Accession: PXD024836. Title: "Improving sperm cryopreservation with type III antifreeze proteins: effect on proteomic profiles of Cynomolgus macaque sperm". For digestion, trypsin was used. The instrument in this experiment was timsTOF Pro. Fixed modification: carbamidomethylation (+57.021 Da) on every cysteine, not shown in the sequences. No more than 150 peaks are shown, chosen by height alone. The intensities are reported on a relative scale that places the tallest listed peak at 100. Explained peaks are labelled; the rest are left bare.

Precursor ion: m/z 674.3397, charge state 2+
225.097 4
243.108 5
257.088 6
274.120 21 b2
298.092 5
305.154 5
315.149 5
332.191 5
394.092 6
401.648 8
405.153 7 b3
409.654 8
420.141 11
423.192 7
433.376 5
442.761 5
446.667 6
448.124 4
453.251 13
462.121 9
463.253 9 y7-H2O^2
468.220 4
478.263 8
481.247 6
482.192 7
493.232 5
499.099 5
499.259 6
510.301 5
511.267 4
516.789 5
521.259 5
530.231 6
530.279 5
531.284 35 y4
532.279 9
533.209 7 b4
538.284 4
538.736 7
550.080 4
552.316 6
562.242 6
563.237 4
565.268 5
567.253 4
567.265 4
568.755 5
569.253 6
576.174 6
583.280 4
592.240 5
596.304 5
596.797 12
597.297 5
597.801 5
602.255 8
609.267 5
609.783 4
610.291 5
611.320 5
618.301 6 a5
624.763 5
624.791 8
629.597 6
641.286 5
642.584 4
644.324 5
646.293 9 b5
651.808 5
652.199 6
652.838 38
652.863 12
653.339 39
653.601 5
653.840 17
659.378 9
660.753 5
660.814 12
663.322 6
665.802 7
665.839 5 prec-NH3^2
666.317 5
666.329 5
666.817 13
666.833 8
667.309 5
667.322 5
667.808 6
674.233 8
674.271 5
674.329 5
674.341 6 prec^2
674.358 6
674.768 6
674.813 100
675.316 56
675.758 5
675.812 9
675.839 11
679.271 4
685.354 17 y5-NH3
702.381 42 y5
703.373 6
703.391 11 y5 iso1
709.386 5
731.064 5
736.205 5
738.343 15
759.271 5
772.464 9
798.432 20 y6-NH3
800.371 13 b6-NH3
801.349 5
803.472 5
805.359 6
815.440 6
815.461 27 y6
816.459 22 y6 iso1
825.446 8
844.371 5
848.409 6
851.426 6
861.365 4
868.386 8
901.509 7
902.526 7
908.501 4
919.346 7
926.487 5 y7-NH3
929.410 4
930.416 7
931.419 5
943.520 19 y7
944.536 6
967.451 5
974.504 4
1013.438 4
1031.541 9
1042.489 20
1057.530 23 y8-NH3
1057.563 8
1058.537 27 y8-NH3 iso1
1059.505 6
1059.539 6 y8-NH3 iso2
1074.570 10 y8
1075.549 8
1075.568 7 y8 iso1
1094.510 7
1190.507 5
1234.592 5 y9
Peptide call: LCMQIK[Carbamyl]NLER - fairly high
PTMs: carbamylation on K6
Matched intensity: 26%
Cleavages seen: 6 of 9
Precursor neutral mass: 1346.665 Da